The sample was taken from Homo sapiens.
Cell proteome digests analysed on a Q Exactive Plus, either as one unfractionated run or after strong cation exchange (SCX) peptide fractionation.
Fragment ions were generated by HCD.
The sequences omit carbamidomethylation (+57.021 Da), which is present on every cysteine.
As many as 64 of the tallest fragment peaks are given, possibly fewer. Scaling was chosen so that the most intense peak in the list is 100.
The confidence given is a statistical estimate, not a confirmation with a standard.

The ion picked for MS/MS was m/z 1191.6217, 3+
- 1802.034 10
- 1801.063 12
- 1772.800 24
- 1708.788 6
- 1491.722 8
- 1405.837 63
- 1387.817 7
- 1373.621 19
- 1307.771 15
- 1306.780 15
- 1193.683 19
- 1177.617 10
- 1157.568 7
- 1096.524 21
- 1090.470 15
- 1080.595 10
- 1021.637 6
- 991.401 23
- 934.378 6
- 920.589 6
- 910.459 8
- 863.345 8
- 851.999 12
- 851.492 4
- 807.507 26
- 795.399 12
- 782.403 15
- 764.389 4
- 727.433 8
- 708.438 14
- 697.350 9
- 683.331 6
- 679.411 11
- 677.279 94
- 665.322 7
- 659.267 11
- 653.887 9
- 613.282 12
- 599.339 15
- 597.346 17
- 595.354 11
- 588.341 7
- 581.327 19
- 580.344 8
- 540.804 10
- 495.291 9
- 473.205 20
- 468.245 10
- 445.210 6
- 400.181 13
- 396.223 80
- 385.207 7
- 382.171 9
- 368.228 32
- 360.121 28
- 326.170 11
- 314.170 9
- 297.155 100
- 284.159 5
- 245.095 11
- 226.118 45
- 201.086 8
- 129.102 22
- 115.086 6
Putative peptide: EALATLKPQAGLIVPQAVPSSQPSVVGAGEPM[+15.9949]DLGE [highly likely]
Modifications: oxidation on M32
Intensity explained: 71%
Bonds covered: 17 of 35
Protein match: Pre-mRNA-processing factor 19 (PRPF19, Q9UMS4)
Residues: 129-164
Protein's organism: Homo sapiens
Precursor neutral mass: 3571.843 Da
Order taken from the database: E1-A2, T5-L6, P8-G11, P15-A17, P19-Q22, P23-V25, G29-E30, P31-E36
Explained peaks: internal PQA at 297.16, y6 at 677.28, internal VPQA at 396.22, b14 at 1405.84, internal PQ at 226.12, internal PM[+15.9949]D at 360.12, y18 at 1772.80, y10 at 991.40, internal PM[+15.9949]DL at 473.21, b12 at 1193.68, b6-H2O at 581.33, y14 at 1373.62, b12++ at 597.35, y11 at 1090.47, b6 at 599.34, b13 at 1306.78, internal PSSQ at 400.18, b18 at 1801.06, y6-CH4SO at 613.28, internal PM[+15.9949] at 245.10, y6-H2O at 659.27, b11++ at 540.80, b5-H2O at 468.25, b11 at 1080.60, b13++ at 653.89, b3 at 314.17, y8 at 863.35, b2 at 201.09, b7 at 727.43, internal PQAGLI at 580.34, b12-H2O++ at 588.34, b14-H2O at 1387.82, b4 at 385.21, y18-CH4SO at 1708.79, y9 at 934.38, internal VPS at 284.16, b17++ at 851.49